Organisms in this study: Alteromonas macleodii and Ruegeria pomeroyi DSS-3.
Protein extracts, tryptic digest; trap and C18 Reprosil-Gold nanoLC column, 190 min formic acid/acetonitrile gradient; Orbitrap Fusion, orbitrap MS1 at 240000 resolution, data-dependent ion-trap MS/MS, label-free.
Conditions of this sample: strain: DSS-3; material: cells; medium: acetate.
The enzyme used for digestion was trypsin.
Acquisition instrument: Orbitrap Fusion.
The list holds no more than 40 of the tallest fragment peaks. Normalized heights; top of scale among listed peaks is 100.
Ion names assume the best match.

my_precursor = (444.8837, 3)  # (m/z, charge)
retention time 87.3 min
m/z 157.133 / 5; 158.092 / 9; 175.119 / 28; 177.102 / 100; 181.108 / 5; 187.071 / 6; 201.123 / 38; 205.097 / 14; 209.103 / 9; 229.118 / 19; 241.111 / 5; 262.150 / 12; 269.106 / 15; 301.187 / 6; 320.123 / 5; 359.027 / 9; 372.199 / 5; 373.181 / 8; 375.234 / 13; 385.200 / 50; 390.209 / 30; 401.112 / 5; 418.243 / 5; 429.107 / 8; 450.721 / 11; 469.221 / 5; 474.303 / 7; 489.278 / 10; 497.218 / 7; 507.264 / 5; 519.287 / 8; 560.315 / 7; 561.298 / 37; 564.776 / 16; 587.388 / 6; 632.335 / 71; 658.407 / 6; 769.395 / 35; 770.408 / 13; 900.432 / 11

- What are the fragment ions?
  y1 = 175.119 | y3 = 375.234 | y5 = 561.298 | y6 = 632.335 | y7 = 769.395 | y7^2 = 385.200 | y8 = 900.432 | y8^2 = 450.721 | y9^2 = 507.264 | y10^2 = 564.776 | b2 = 205.097 | b3 = 320.123 | y1-NH3 = 158.092 | a2 = 177.102 | internal-HA-CO = 181.108 | internal-GE = 187.071 | internal-SI = 201.123 | internal-HA = 209.103 | internal-DL = 229.118 | internal-MH-CO = 241.111 | internal-MH = 269.106 | internal-DLMH = 497.218

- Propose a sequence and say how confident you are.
  1. GFDLMHAGESIR, 0.99

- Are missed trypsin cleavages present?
  None.